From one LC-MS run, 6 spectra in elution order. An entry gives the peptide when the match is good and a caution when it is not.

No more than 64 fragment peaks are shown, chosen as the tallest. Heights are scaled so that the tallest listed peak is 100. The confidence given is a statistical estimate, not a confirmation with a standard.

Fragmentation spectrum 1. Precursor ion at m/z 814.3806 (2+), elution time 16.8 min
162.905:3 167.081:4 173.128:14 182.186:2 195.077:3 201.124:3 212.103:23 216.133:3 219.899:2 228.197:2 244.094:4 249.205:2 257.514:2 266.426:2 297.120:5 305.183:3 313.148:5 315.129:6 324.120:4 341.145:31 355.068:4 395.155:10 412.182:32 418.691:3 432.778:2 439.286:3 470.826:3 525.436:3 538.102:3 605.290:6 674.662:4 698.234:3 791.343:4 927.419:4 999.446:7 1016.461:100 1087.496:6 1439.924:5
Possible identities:
1. TVPNEAPQAN(+0.98)GNESKA (high)
Peak assignments:
1016.461	y10+
412.182	int. PNEA
341.145	int. PNE
212.103	int. PN
173.128	a2+
999.446	y10-NH3+
605.290	y6+
1087.496	y11+
315.129	int. NEA
297.120	int. NEA-H2O
791.343	y8+
244.094	int. NE
305.183	y3+
201.124	b2+
216.133	int. SK

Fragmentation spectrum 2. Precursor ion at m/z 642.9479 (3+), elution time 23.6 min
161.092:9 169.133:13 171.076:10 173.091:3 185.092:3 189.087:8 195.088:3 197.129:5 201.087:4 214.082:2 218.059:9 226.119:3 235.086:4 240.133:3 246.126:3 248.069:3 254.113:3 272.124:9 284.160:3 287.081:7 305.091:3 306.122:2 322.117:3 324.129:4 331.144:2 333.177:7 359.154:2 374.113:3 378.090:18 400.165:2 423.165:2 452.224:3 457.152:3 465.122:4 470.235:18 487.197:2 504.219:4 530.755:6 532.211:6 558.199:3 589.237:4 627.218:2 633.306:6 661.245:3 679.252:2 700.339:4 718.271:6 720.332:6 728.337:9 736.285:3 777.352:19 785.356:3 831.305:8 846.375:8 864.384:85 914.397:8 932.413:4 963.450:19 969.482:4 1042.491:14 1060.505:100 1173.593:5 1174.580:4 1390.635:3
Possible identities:
1. STTSC(+57.02)GC(+57.02)LPVSGSYHGEK (very high)
Peak assignments:
1060.505	y10+
864.384	y8+
777.352	y7+
963.450	y9+
470.235	y4+
378.090	int. C(+57.02)GC(+57.02)
1042.491	y10-H2O+
169.133	int. PV-CO
171.076	b2-H2O+
218.059	int. C(+57.02)G
161.092	a2+
272.124	b3-H2O+
846.375	y8-H2O+
189.087	b2+
287.081	int. SC(+57.02)G-H2O
333.177	y3+
530.755	y10++
720.332	y6+
197.129	int. PV
1173.593	y11+
465.122	int. SC(+57.02)GC(+57.02)
324.129	int. HGE
248.069	int. SC(+57.02)
452.224	y4-H2O+
284.160	int. PVS
195.088	int. HG
1390.635	y13+
305.091	int. SC(+57.02)G
331.144	int. GC(+57.02)L
359.154	b4-H2O+
487.197	int. YHGE

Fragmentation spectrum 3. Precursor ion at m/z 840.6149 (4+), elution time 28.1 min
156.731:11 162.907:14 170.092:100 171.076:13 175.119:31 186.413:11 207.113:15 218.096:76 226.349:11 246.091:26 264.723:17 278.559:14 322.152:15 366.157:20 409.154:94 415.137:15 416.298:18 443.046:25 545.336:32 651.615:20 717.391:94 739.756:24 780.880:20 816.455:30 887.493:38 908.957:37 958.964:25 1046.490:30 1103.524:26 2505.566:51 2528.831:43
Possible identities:
1. NMYAGGDSTQMN(+0.98)GDTPHSGGQGGGGHAVGDELKR (high)
Peak assignments:
717.391	y6+
409.154	b3+
218.096	a2+
887.493	y8+
545.336	y4+
175.119	y1+
816.455	y7+
246.091	b2+
958.964	y20++
416.298	y3+
322.152	int. PHS

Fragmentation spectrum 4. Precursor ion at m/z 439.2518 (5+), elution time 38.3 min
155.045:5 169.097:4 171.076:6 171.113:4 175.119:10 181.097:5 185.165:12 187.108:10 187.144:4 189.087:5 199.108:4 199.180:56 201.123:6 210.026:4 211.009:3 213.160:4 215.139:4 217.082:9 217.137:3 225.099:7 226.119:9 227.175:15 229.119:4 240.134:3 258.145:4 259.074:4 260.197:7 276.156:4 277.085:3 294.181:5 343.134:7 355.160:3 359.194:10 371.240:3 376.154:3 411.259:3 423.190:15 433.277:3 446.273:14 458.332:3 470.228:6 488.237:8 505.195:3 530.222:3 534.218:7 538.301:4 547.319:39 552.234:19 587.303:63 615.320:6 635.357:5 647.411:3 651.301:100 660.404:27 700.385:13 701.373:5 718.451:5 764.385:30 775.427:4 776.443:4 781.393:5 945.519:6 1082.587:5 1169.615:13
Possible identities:
1. GNVTKPTIVISHEDDKVVIK (moderate)
Peak assignments:
547.319	b11-NH3++
1169.615	y10+
260.197	y2+
945.519	y8+
155.045	b2-NH3+
1082.587	y9+
355.160	b4-NH3+
458.332	y4+

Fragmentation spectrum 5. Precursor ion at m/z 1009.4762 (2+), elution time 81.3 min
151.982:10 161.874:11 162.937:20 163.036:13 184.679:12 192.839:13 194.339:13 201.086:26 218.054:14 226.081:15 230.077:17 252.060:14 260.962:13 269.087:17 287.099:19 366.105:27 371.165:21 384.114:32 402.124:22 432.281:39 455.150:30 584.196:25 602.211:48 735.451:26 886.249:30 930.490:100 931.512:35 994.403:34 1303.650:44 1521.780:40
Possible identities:
1. N(+0.98)GGGDAEIMELNQQQTALK (high)
Peak assignments:
930.490	y8+
602.211	b7+
1303.650	y11+
432.281	y4+
384.114	b5-H2O+
455.150	b6-H2O+
201.086	int. AE
584.196	b7-H2O+
402.124	b5+
371.165	int. NQQ
287.099	b4+
230.077	b3+
269.087	b4-H2O+

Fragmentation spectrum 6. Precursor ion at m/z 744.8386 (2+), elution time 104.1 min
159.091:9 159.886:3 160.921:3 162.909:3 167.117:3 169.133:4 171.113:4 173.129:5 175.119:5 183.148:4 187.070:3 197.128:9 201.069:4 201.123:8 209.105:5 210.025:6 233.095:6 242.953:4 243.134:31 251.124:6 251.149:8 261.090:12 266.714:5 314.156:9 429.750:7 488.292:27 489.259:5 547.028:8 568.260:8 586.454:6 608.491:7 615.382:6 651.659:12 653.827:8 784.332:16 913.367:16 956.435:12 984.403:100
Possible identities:
1. HLEGMSEEAIMEL (moderate)
Peak assignments:
984.403	b9+
243.134	y2-H2O+
784.332	b7+
913.367	b8+
261.090	int. ME
568.260	b5+
251.149	b2+
233.095	int. ME-CO
187.070	int. EG

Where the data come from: The study asks how the proteome of the anoxia-tolerant crucian carp responds to anoxia and reoxygenation. Brain, heart and liver from fish kept in normoxia, five days of anoxia, or five days of anoxia plus one day of reoxygenation (six fish per group) were analysed by label-free proteomics. Recorded for this sample: organism: Carassius carassius. The proteins had been digested by trypsin. The data come from Q Exactive.